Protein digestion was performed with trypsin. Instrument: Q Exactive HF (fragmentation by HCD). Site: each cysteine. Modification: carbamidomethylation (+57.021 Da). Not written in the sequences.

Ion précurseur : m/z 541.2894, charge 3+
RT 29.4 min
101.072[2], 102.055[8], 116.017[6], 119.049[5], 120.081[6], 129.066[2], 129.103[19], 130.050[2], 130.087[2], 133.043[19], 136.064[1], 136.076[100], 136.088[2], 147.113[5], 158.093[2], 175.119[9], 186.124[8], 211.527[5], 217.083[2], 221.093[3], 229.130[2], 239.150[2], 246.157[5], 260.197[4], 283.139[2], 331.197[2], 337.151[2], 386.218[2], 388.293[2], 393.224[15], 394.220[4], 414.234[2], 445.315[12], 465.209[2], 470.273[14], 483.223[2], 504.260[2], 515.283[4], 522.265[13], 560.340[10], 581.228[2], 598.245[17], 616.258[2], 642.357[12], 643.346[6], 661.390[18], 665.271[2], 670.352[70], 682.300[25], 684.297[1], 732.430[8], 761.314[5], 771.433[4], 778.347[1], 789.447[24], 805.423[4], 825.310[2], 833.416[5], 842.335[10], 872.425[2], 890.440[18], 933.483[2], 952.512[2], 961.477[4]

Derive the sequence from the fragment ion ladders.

The 3+ precursor ion, m/z 541.2894, has neutral mass 1620.846 Da.

y series read C-terminus first; origin at water plus a proton (19.018):
y1 147.113: +128.095 = K
y2 260.197: +113.084 = L/I
y3 388.293: +128.096 = K
y4 445.315: +57.022 = G
y5 560.340: +115.025 = D
y6 661.390: +101.050 = T
y7 732.430: +71.040 = A
y8 789.447: +57.017 = G
y9 952.512: +163.065 = Y
Remainder from the last y ion to MH+: 669.34 = residues left unassigned

b fragments, read from the N-terminus, starting with one proton (1.007):
b ion 470.273: +469.266 = residues left unassigned
b ion 670.352: +200.079 = a mass that would fit A + E
b ion 833.416: +163.064 = Y
b ion 890.440: +57.024 = G
b ion 961.477: +71.037 = A

What the steps support is [469.266][200.079]YGATDGKLK; they leave the rest open. Any L could be I.

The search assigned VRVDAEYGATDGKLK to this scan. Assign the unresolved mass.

469.266 = VRVD (calculated 469.265)
200.079 = AE (calculated 200.080)
The whole peptide comes to 1620.847 Da, against 1620.846 measured.

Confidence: firm
Marked peaks:
* 147.11 = y1
* 260.20 = y2
* 388.29 = y3
* 445.32 = y4
* 560.34 = y5
* 661.39 = y6
* 331.20 = y6^2+
* 732.43 = y7
* 789.45 = y8
* 952.51 = y9
* 470.27 = b4
* 670.35 = b6
* 833.42 = b7
* 890.44 = b8
* 961.48 = b9
* 129.10 = y1-18
* 130.09 = y1-17
* 771.43 = y8-18
* 386.22 = y8-18^2+
* 239.15 = b2-17
* 120.08 = b2-17^2+
* 872.43 = b8-18
* 642.36 = a6
* 805.42 = a7
* 933.48 = a9
* 101.07 = int(GA-28)
* 129.07 = int(GA)
* 186.12 = int(GK)
* 217.08 = int(TD)
* 221.09 = int(YG)
* 414.23 = int(DGKL)
* 102.06 = imm E
* 136.08 = imm Y